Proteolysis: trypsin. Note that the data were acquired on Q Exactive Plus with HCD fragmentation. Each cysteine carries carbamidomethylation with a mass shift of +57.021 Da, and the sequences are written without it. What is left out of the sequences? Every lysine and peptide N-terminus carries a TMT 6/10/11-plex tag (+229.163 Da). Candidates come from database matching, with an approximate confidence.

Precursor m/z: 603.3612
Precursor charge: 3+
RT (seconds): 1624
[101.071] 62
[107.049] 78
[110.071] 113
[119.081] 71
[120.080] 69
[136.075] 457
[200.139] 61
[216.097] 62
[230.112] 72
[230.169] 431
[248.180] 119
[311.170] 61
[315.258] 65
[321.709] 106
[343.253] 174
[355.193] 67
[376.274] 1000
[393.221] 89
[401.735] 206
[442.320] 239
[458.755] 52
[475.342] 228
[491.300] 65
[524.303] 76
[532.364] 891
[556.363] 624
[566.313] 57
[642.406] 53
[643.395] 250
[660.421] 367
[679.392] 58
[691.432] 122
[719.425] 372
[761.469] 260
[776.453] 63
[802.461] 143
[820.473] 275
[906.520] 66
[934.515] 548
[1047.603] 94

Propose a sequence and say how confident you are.
LVNYTNLTQGVK (confidence 99%)

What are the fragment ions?
376.274 y1; 475.342 y2; 532.364 y3; 660.421 y4; 761.469 y5; 343.253 b1; 442.320 b2; 556.363 b3; 719.425 b4; 820.473 b5; 934.515 b6; 1047.603 b7; 642.406 y4-H2O; 643.395 y4-NH3; 802.461 b5-H2O; 315.258 a1; 691.432 a4; 906.520 a6; 216.097 TN internal; 230.112 TQ internal; 101.071 immonium Q; 136.075 immonium Y; 230.169 whole tag

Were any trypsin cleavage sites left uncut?
No site was missed.

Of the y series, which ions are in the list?
y1, y2, y3, y4 and y5.

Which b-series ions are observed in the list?
b1, b2, b3, b4, b5, b6 and b7.

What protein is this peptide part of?
Solute carrier family 12 member 4 (SLC12A4, A0A3Q2U2M5), residues 139 to 150.